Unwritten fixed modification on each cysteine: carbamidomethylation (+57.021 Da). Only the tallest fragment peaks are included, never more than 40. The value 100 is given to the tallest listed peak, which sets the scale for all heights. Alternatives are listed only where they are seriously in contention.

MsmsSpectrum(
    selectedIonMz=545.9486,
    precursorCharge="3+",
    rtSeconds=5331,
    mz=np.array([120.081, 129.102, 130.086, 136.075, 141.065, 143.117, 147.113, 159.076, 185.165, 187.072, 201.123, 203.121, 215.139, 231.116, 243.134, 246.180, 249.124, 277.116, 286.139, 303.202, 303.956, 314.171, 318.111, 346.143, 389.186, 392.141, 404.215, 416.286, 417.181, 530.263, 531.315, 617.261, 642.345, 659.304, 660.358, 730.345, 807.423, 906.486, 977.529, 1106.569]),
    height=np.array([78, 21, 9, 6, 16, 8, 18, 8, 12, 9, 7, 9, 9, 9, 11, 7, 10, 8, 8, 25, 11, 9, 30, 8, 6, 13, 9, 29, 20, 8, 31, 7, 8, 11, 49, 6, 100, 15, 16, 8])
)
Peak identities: [(120.081, "imm. F"), (129.102, "y(1)-H2O+"), (130.086, "y(1)-NH3+"), (147.113, "y(1)+"), (159.076, "a(2)+"), (187.072, "b(2)+"), (203.121, "internal MV-CO"), (215.139, "internal IE-CO"), (231.116, "internal MV"), (243.134, "internal IE"), (246.180, "y(2)+"), (249.124, "internal FE-CO"), (277.116, "internal FE"), (286.139, "internal DLG"), (303.202, "y(3)+"), (314.171, "internal IEA"), (318.111, "b(3)+"), (346.143, "internal DMV"), (389.186, "a(4)+"), (392.141, "internal FED"), (404.215, "y(7)++"), (416.286, "y(4)+"), (417.181, "b(4)+"), (530.263, "b(5)+"), (531.315, "y(5)+"), (642.345, "y(6)-H2O+"), (659.304, "b(6)+"), (660.358, "y(6)+"), (730.345, "b(7)+"), (807.423, "y(7)+"), (906.486, "y(8)+"), (977.529, "y(9)+"), (1106.569, "y(10)+")]
First choice: ADMVIEAVFEDLGVK
How sure: 0.99
Elemental formula: C73H118N16O24S | Calculated monoisotopic mass: 1634.8226 Da | Matched intensity: 90% | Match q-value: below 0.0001 | Protein match: Trifunctional enzyme subunit alpha, mitochondrial (Hadha, Q8BMS1) | Protein positions: 441-455 | Species: Mus musculus | Order not fixed by the main ion series: A1-D2

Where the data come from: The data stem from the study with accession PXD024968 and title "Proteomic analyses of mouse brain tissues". organism=Mus musculus. Digested with trypsin. Instrument = Q Exactive HF; fragmentation = HCD.